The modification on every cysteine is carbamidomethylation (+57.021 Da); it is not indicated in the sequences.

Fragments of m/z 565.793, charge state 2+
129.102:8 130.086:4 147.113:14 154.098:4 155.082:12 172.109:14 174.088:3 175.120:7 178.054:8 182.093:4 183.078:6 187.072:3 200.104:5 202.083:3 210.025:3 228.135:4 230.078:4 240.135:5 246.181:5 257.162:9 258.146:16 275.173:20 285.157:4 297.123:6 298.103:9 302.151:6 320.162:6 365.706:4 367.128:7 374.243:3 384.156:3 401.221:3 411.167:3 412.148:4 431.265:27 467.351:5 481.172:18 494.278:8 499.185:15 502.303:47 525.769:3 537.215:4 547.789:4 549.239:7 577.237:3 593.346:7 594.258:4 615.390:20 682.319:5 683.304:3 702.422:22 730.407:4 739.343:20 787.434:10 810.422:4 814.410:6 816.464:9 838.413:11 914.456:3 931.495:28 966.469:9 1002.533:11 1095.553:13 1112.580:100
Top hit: QADNSLAGVQK
Estimated probability: 0.99
Mods: none; Matched intensity: 58%
Marked peaks:
129.102 8 y1-H2O
130.086 4 y1-NH3
147.113 14 y1
154.098 4 unassigned
155.082 12 unassigned
172.109 14 a2
174.088 3 internal-NS-CO
175.120 7 unassigned
178.054 8 unassigned
182.093 4 b2-H2O
183.078 6 b2-NH3
187.072 3 internal-AD
200.104 5 b2
202.083 3 internal-NS
210.025 3 unassigned
228.135 4 internal-VQ
230.078 4 internal-DN
240.135 5 unassigned
246.181 5 unassigned
257.162 9 y2-H2O
258.146 16 y2-NH3
275.173 20 y2
285.157 4 internal-GVQ
297.123 6 b3-H2O
298.103 9 b3-NH3
302.151 6 unassigned
320.162 6 unassigned
365.706 4 unassigned
367.128 7 unassigned
374.243 3 y3
384.156 3 unassigned
401.221 3 unassigned
411.167 3 b4-H2O
412.148 4 b4-NH3
431.265 27 y4
467.351 5 unassigned
481.172 18 unassigned
494.278 8 unassigned
499.185 15 b5-NH3
502.303 47 y5
525.769 3 unassigned
537.215 4 unassigned
547.789 4 unassigned
549.239 7 unassigned
577.237 3 unassigned
593.346 7 unassigned
594.258 4 unassigned
615.390 20 y6
682.319 5 b7-H2O
683.304 3 b7-NH3
702.422 22 y7
730.407 4 unassigned
739.343 20 b8-H2O
787.434 10 unassigned
810.422 4 unassigned
814.410 6 unassigned
816.464 9 y8
838.413 11 b9-H2O
914.456 3 y9-NH3
931.495 28 y9
966.469 9 b10-H2O
1002.533 11 y10
1095.553 13 unassigned
1112.580 100 unassigned

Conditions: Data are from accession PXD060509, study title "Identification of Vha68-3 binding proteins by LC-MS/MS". The material is from Drosophila melanogaster. Proteins were digested with trypsin. Instrument | Orbitrap Fusion Lumos. Where isotope peaks gave a fragment's charge, it was converted to its singly charged m/z.